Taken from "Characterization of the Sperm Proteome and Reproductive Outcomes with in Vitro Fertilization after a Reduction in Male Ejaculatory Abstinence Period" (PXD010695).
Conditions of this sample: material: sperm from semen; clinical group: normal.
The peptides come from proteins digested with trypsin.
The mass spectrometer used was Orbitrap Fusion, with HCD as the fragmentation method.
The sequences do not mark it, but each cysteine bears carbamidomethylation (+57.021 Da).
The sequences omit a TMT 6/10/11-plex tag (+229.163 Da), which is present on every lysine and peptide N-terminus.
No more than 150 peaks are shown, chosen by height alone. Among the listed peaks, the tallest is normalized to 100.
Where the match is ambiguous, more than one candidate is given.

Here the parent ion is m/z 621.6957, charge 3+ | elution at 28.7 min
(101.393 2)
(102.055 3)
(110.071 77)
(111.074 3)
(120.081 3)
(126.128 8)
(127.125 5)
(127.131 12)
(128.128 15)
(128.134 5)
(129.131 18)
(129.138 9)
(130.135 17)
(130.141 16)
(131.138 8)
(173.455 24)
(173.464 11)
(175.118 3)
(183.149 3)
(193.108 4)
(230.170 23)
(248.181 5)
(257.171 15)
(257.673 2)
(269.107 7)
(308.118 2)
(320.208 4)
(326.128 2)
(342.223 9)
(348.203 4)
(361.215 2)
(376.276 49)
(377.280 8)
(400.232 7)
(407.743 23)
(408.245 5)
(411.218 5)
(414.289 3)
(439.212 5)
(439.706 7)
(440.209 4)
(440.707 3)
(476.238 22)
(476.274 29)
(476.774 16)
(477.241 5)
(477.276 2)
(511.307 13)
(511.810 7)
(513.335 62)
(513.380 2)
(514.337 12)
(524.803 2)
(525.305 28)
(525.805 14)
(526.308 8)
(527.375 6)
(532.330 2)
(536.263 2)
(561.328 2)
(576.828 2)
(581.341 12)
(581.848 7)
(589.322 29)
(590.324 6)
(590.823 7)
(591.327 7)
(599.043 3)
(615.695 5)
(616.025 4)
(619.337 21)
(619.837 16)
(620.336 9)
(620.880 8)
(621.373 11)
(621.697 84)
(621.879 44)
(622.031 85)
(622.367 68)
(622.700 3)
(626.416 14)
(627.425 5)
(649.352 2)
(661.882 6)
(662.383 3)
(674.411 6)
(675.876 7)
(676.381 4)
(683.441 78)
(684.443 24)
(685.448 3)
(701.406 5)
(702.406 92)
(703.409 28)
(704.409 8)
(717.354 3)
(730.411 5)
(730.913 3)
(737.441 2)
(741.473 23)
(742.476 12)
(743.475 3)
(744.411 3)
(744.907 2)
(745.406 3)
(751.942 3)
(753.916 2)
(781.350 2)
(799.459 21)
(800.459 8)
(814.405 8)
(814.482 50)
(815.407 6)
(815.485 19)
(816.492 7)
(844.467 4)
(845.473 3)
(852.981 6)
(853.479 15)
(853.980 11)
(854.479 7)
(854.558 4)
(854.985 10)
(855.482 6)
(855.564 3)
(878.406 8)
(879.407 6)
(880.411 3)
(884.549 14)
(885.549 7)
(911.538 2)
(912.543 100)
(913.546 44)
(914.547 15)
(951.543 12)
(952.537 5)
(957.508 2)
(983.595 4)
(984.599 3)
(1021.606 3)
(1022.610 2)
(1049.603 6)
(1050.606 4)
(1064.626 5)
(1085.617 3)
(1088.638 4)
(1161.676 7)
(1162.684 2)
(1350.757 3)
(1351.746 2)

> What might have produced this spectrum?
1. MDLLPLHMGLHK | 99%

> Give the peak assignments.
immonium H (110.07), immonium H 13C (111.07), reporter (126.13), reporter (127.13), reporter (127.13), reporter (128.13), reporter (128.13), reporter (129.13), reporter (129.14), reporter (130.14), reporter (130.14), reporter (131.14), cleaved tag (230.17), y2 2+ (257.17), y2 2+ 13C (257.67), internal-HM (269.11), internal-HMG (326.13), y4 2+ (342.22), internal-PLH (348.20), b1 (361.22), y1 (376.28), y1 13C (377.28), y5 2+ (407.74), y5 2+ 13C (408.25), internal-LHMG (439.21), b2 (476.24), y6 2+ (476.27), y6 2+ 13C (476.77), b2 13C (477.24), y6 2+ 13C2 (477.28), y2 (513.34), y2 13C (514.34), b7 2+ (525.31), b7 2+ 13C (525.81), b7 2+ 13C2 (526.31), internal-PLHMG (536.26), a3 (561.33), y8 2+ (581.34), y8 2+ 13C (581.85), b3 (589.32), b3 13C (590.32), b8 2+ (590.82), b8 2+ 13C (591.33), p-H2O 3+ (615.70), p-H2O 3+ 13C (616.03), b9 2+ (619.34), b9 2+ 13C (619.84), b9 2+ 13C2 (620.34), p 3+ (621.70), p 3+ 13C (622.03), p 3+ 13C2 (622.37), p 3+ 13C3 (622.70), y3 (626.42), y3 13C (627.43), internal-PLHMGL (649.35), a4 (674.41), b10 2+ (675.88), b10 2+ 13C (676.38), y4 (683.44), y4 13C (684.44), y4 13C2 (685.45), b4 (702.41), b4 13C (703.41), b4 13C2 (704.41), b11 2+ (744.41), b11 2+ 13C (744.91), b11 2+ 13C2 (745.41), y11 2+ (751.94), b5 (799.46), b5 13C (800.46), y5 (814.48), y5 13C (815.49), y5 13C2 (816.49), a6 (884.55), a6 13C (885.55), b6 (912.54), b6 13C (913.55), b6 13C2 (914.55), y6 (951.54), a7 (1021.61), a7 13C (1022.61), b7 (1049.60), b7 13C (1050.61), y7 (1064.63), y8 (1161.68), y8 13C (1162.68), b10 (1350.76)